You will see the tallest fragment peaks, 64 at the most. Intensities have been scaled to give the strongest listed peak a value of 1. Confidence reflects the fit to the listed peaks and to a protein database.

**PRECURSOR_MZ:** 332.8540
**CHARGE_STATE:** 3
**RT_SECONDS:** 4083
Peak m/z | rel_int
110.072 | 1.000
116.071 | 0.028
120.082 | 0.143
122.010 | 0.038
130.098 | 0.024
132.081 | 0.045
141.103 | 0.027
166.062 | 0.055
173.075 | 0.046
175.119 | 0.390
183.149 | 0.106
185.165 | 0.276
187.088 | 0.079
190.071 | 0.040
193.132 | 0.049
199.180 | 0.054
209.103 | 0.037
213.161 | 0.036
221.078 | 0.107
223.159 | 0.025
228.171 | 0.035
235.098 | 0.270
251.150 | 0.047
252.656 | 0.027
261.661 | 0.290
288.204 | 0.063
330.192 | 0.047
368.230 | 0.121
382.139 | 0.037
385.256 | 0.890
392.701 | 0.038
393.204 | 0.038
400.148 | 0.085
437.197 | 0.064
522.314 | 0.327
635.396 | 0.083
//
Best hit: LVC(+45.99)IHPIR
Chance of being right: 99%
Mods: methylthio (MMTS) blocking on C3; Molecular formula: C44H77N13O9S2; Theoretical neutral mass: 995.5409 Da; Bonds covered: 6 of 7; Measured neutral mass: 995.540 Da; Residues the ladder does not order: L1-V2
Annotated peaks: {"immonium H": 110.072, "y1": 175.119, "a2": 185.165, "y3++": 193.132, "b2": 213.161, "IH internal": 251.150, "y4++": 261.661, "y2": 288.204, "y3-NH3": 368.230, "y3": 385.256, "y6++": 392.701, "y6++ 13C": 393.204, "C(+45.99)IH internal": 400.148, "y4": 522.314, "y5": 635.396}

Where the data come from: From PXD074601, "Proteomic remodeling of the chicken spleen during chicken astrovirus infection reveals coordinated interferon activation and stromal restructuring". Sample species: Gallus gallus. Sample conditions: strain: specific-pathogen-free White Leghorn; material: spleen; time: 4 days post-infection. Enzymatic digestion was performed using trypsin. Spectra were acquired on Q Exactive.